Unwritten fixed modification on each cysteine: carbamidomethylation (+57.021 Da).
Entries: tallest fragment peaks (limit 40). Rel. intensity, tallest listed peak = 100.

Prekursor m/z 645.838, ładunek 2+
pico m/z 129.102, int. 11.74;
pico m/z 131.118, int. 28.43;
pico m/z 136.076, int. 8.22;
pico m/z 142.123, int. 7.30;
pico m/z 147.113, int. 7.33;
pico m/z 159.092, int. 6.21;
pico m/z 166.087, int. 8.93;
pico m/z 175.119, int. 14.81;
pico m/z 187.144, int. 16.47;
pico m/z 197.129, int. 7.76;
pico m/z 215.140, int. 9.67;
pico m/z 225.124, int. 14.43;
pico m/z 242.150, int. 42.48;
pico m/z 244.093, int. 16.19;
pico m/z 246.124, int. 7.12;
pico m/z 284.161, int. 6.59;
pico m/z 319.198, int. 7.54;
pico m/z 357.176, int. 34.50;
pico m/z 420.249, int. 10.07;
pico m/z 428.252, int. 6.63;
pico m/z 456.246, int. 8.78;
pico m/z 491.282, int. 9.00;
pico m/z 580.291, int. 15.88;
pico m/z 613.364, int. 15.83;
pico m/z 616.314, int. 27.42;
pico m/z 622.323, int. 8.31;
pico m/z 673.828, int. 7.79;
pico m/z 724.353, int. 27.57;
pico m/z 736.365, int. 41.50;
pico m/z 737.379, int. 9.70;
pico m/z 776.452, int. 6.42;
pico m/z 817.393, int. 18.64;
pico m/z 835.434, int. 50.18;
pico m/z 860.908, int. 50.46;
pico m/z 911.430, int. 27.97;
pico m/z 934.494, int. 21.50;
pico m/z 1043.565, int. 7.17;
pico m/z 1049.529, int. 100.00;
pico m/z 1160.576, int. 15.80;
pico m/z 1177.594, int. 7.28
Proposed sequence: IQDVVNMATTAK
ID confidence: 0.99
Next best: none close
Modifications: none; Calculated monoisotopic mass: 1289.6649 Da; Explained intensity: 55%; Backbone bonds with an ion: 10 of 11; Precursor neutral mass: 1289.661 Da
Explained peaks:
mz,ion
1049.529,y10
835.434,y8
242.150,b2
736.365,y7
357.176,b3
934.494,y9
244.093,internal QD
580.291,y11-H2O^2
225.124,b2-NH3
129.102,y1-H2O
420.249,y4
491.282,y5
456.246,b4
622.323,y6
319.198,y3
147.113,y1
1177.594,y11
428.252,a4

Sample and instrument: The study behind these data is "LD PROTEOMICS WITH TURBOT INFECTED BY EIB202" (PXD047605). Sample from Scophthalmus maximus. Conditions of this sample: material: liver lipid droplets; time: 48 hours post-injection; treatment: PBS injection (control). The peptides result from digestion with trypsin. These are HCD spectra acquired on Q Exactive HF.